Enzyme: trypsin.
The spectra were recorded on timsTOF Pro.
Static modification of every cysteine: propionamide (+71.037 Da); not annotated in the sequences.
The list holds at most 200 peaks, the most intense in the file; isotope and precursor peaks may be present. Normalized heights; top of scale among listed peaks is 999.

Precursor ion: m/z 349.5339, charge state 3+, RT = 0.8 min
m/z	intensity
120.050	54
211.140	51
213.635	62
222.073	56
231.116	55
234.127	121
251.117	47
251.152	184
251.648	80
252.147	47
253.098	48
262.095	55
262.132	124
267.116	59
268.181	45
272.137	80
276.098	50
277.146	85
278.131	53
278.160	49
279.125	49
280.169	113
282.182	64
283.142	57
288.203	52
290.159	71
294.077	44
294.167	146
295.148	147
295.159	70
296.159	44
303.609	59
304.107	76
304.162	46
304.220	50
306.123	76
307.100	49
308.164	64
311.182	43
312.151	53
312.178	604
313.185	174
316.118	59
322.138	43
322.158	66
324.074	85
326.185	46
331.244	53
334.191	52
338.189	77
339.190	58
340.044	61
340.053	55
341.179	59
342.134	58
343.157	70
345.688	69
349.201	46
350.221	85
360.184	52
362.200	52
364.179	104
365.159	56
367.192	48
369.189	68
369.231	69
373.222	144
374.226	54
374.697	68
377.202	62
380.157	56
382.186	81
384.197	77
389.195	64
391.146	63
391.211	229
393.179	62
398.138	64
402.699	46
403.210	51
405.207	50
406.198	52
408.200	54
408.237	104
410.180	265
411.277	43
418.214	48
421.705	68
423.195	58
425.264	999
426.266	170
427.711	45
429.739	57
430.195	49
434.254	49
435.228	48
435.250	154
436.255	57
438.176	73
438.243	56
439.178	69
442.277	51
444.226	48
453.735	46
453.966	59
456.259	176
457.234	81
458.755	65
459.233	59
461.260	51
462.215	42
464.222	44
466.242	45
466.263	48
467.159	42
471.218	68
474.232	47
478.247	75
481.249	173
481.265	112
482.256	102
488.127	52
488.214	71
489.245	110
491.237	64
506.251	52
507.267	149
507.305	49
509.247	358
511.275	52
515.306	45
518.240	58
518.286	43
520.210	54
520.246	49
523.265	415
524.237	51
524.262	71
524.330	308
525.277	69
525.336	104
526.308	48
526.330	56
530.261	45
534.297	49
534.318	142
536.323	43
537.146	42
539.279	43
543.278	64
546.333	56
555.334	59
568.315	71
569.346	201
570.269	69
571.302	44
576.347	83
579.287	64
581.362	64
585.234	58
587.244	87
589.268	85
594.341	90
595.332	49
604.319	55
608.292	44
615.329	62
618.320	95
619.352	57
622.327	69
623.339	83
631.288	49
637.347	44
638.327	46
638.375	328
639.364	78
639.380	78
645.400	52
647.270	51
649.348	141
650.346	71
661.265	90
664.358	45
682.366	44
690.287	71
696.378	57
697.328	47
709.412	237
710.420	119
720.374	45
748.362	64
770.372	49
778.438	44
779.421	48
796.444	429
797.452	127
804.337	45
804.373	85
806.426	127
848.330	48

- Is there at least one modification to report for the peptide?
  No reportable modification.

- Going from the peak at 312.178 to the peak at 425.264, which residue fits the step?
  For a gap of 113.086, the match is leucine or isoleucine (L/I), with residue mass 113.084.

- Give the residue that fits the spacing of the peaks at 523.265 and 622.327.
  The step is 99.062; valine (V) has residue mass 99.068 and matches it.

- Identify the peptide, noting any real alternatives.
  IHSANVLHR
Estimated confidence: almost certain, 99%

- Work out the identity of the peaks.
  m/z 251.152: b2
m/z 262.132: b5++
m/z 294.167: y2-H2O
m/z 295.148: y2-NH3
m/z 311.182: y5-NH3++
m/z 312.178: y2
m/z 338.189: b3
m/z 350.221: int. VLH
m/z 391.211: b4-H2O
m/z 408.237: y3-NH3
m/z 410.180: int. HSAN
m/z 425.264: y3
m/z 426.266: y3 iso1
m/z 507.305: y4-NH3
m/z 523.265: b5
m/z 524.330: y4
m/z 525.336: y4 iso1
m/z 594.341: a6
m/z 604.319: b6-H2O
m/z 622.327: b6
m/z 638.375: y5
m/z 639.380: y5 iso1
m/z 709.412: y6
m/z 710.420: y6 iso1
m/z 778.438: y7-H2O
m/z 779.421: y7-NH3
m/z 796.444: y7
m/z 797.452: y7 iso1

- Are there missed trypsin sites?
  No site was missed.

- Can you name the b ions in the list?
  b2, b3, b5 and b6.

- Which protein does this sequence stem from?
  Mitogen-activated protein kinase 1 (MAPK1, P28482), residues 140 to 148 (not unique: other genes encoding it, 3).

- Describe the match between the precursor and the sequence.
  The calculated m/z comes out at 349.5333, for an error of +1.7 ppm.